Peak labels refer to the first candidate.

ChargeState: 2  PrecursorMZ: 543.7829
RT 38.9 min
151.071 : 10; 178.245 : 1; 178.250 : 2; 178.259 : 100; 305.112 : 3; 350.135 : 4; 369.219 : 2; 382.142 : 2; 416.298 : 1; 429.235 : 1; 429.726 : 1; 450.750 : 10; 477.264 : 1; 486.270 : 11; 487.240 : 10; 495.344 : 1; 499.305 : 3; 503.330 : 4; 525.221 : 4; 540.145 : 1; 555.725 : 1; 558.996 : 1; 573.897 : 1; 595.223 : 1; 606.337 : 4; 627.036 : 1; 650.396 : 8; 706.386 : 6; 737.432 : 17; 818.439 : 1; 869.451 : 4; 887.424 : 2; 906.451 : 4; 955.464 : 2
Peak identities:
m/z 737.432: y6+
m/z 486.270: y8++
m/z 450.750: y7++
m/z 650.396: y5+
m/z 503.330: y4+
m/z 350.135: b3+
m/z 955.464: b8+
m/z 369.219: y6++
m/z 416.298: y3+
m/z 477.264: y8-H2O++
Ranked matches:
* DAYSFSRKI (0.99)
Monoisotopic mass: 1085.5506 Da
Precursor error: +0.6 ppm
Explained intensity: 26%
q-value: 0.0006
Precursor neutral mass: 1085.551 Da
Residues whose order the peaks leave open: R7-K8
Likely also present: AM[Oxidation]YPIRSAY [z=2] - b3+ 382.142, y6+ 706.386, y7+ 869.451, b8+ 906.451

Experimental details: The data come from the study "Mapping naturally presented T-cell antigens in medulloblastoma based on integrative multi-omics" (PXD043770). Sample origin: Homo sapiens. Recorded for this sample: material: brain tumor tissue; clinical group: medulloblastoma; extract: HLA class I immunoprecipitation (W6/32). Proteolytic digestion was not part of the sample preparation. How were the spectra acquired? On Orbitrap Fusion Lumos, using CID.